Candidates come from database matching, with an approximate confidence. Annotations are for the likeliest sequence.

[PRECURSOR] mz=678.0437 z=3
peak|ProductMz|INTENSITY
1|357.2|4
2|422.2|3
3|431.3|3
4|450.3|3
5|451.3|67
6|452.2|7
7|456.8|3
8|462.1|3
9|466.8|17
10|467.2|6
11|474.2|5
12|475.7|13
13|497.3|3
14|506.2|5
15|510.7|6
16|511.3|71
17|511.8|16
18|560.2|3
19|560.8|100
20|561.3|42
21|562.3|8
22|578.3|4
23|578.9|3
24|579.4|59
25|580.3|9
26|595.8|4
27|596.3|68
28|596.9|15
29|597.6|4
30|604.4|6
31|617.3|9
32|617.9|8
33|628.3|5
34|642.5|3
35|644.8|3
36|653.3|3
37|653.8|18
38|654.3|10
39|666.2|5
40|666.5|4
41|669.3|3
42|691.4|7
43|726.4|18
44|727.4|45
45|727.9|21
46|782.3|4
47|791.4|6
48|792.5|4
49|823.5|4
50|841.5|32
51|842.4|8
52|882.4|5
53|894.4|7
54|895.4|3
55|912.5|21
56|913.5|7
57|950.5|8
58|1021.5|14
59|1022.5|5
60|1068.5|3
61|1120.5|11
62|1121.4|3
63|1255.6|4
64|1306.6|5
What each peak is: b9^2 (560.8) | b8^2 (511.3) | b10^2 (596.3) | y1 (451.3) | y2 (579.4) | b12^2 (727.4) | y4 (841.5) | y5 (912.5) | y11^2 (727.9) | y3 (726.4) | b11^2 (653.8) | b7-H2O^2 (466.8) | b8 (1021.5) | b7^2 (475.7) | b9 (1120.5) | y2 M+1 (580.3) | y4 M+1 (842.4) | b7 (950.5) | y1 M+1 (452.2) | b4 (691.4) | y5 M+1 (913.5) | b13^2 (791.4) | b8 M+1 (1022.5) | b11 (1306.6) | b3 (578.3) | y4-H2O (823.5) | b3-H2O (560.2) | b9 M+1 (1121.4) | b11-H2O^2 (644.8) | b2-H2O (431.3) | y5^2 (456.8)
Plausible peptides:
- (+304.21)-SGEITSAAVADFQK(+304.21), probability 0.99
Calculated mass: 2031.1134 Da
Intensity explained: 75%
Bonds covered: 9 of 13
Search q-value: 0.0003
Measured neutral mass: 2031.109 Da

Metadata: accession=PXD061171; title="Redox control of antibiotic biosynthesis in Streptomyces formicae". Source species: Streptomyces formicae. Sample details: material: whole-cell biomass; medium: SFM agar; time: 5 days growth. Digest: trypsin. Instrument and fragmentation method: Orbitrap Eclipse, CID. MS2 resolution: low (0.5 m/z tolerance).